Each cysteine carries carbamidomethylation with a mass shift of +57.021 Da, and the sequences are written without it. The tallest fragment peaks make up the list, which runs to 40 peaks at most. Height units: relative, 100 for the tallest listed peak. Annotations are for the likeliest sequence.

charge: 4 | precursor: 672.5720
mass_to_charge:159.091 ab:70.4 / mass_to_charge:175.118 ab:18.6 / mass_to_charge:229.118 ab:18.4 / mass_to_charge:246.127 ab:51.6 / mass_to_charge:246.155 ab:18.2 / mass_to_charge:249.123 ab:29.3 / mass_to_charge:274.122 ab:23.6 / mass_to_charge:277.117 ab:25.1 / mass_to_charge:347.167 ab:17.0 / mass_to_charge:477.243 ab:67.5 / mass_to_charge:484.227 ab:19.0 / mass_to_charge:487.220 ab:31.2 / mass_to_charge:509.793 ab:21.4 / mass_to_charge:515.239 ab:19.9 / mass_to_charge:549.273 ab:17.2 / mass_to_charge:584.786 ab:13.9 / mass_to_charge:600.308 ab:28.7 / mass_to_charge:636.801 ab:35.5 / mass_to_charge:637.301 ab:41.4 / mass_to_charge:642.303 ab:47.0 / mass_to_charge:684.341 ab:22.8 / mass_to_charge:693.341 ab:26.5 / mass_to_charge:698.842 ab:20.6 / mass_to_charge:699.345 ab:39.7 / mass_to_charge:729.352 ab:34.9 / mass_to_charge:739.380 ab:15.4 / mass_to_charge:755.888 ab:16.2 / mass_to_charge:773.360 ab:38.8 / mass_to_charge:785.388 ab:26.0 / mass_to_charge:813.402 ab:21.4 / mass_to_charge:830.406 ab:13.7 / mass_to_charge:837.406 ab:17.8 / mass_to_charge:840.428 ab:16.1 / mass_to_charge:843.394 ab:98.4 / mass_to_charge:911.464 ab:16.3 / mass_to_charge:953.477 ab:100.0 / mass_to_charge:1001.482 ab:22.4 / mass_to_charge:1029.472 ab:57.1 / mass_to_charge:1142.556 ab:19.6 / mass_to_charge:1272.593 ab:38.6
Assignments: y1+ +R 175.118, y3+ +GD 347.167, y4+ +H 484.227, y6+ +SI 684.341, y7+ +T 785.388, y9+ +PA 953.477, y9++ 477.243, y12+ +N[Deamidated]GF 1272.593, y12++ 636.801, y13++ +I 693.341, y14++ +C 773.360, b5+ 487.220, b6+ +L 600.308, b7+ +E 729.352, b8+ +N 843.394, b9+ +W 1029.472, b9++ 515.239, b10+ +L 1142.556, a9+ 1001.482, int(IN[Deamidated]) 229.118, int(LC-CO) 246.127, int(LC) 274.122, W immonium 159.091, y12++ isotope 637.301
Possible peptides: {"RGADSLENWLCIN[Deamidated]GFPATSIHGDR": "95%"}
Theoretical neutral mass: 2686.2558 Da; Intensity explained: 73%; Backbone bonds with an ion: 14 of 23

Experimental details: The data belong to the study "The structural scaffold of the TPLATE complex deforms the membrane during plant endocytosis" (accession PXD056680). In terms of species, the sample is from Arabidopsis thaliana. Protease used: trypsin.